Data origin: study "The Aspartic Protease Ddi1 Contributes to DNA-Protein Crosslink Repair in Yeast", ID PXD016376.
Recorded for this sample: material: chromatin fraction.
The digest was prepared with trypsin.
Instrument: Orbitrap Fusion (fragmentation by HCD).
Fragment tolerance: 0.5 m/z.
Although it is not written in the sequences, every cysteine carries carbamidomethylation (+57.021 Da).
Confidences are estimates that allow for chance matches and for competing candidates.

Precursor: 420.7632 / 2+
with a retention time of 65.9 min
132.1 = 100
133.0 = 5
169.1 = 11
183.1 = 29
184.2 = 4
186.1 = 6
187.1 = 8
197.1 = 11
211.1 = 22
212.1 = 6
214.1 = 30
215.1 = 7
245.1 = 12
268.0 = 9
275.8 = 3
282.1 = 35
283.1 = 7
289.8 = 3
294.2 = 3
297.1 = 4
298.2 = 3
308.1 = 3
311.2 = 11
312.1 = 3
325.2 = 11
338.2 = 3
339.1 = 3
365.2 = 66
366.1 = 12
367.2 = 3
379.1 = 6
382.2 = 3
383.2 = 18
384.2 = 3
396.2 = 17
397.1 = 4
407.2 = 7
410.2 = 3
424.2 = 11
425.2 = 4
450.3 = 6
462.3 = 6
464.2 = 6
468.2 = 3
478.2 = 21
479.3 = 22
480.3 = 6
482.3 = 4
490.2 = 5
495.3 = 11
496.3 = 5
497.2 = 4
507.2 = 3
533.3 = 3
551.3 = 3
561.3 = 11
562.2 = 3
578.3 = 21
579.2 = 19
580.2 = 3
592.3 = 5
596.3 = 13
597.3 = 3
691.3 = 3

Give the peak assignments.
132.1: y1
245.1: y2
214.1: b2
311.2: b3
424.2: b4
495.3: b5
596.3: b6
197.1: b2-NH3
294.2: b3-NH3
407.2: b4-NH3
478.2: b5-NH3
578.3: b6-H2O
691.3: b7-H2O
186.1: a2
425.2: b4 M+1
597.3: b6 M+1

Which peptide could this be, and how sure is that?
VNPIATIL, 99%

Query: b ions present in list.
b2, b3, b4, b5 and b6.

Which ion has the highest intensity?
m/z 132.1: y1, the last residue (L), charge 1+.

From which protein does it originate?
3-isopropylmalate dehydrogenase (LEU2, P04173), residues 299 to 306.